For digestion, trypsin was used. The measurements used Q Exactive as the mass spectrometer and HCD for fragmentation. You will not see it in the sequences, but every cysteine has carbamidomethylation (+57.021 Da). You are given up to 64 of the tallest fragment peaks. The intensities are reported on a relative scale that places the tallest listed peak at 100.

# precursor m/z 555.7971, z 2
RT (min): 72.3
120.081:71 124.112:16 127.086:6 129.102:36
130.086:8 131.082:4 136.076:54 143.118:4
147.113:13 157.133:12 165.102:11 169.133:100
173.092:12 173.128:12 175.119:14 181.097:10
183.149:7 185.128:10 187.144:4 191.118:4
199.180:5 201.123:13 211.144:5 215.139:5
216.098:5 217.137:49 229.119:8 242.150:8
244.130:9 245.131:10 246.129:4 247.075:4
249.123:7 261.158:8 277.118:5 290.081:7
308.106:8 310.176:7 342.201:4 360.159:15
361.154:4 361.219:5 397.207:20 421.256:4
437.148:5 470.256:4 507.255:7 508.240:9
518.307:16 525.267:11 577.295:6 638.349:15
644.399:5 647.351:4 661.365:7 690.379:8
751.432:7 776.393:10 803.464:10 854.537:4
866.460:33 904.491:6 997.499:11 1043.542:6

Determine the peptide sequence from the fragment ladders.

The 2+ precursor ion, m/z 555.7971, has neutral mass 1109.580 Da.

y ions read from the C-terminal end; the starting point is water plus a proton (19.018):
y1 147.113: +128.095 = K
y2 310.176: +163.063 = Y
y3 397.207: +87.031 = S
y4 525.267: +128.060 = Q
y5 638.349: +113.082 = L/I
y6 751.432: +113.083 = L/I
y7 866.460: +115.028 = D
y8 997.499: +131.039 = M
Gap between the last y ion and the whole peptide (MH+): 113.09 = L/I

b series, N-terminal residue first, counted from a proton (1.007):
b2 245.131: +244.124 = a mass that would fit F + P, or L/I + M
b3 360.159: +115.028 = D

Assigned peptide LMDIIQSYK, theoretical mass 1109.579 Da. Note that the steps do not separate L from I.

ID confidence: 0.99
Assigned peaks: 129.102 y(1)-18 | 130.086 y(1)-17 | 136.076 immonium Y | 147.113 y(1) | 217.137 a(2) | 245.131 b(2) | 310.176 y(2) | 342.201 int(DII) | 360.159 b(3) | 397.207 y(3) | 470.256 int(DIIQ) | 507.255 y(4)-18 | 508.240 y(4)-17 | 525.267 y(4) | 638.349 y(5) | 751.432 y(6) | 866.460 y(7) | 997.499 y(8)